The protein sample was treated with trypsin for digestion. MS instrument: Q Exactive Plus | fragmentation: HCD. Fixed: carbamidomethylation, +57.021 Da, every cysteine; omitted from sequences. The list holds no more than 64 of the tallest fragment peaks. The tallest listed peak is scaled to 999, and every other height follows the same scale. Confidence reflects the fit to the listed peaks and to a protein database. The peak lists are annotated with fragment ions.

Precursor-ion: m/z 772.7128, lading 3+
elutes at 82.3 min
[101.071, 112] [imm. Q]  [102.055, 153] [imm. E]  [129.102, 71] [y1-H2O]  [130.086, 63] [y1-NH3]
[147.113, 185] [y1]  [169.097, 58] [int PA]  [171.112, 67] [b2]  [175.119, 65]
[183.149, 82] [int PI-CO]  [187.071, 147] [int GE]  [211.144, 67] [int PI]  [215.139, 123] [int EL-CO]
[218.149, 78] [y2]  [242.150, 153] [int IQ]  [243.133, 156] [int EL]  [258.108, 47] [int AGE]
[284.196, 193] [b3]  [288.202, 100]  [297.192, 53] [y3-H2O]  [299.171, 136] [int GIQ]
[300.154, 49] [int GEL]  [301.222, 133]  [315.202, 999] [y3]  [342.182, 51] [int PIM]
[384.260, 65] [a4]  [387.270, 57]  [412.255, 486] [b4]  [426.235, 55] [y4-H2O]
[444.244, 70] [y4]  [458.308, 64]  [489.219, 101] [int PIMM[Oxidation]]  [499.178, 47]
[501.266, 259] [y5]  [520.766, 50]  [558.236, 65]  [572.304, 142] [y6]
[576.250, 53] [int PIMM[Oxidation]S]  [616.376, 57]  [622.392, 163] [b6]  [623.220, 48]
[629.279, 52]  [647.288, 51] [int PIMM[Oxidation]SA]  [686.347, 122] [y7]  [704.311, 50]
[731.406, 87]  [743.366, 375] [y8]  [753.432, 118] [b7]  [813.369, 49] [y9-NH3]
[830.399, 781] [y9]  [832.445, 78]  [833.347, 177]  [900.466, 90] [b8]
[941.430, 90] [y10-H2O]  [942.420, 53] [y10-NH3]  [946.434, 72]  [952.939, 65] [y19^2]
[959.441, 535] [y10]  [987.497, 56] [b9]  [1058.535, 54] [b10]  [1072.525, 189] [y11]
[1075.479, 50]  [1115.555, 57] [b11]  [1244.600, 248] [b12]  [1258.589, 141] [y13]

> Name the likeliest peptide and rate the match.
LGIQPIMM[Oxidation]SAGELESGNAGEPAK
ID confidence: 95%

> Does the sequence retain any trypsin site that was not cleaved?
There are none.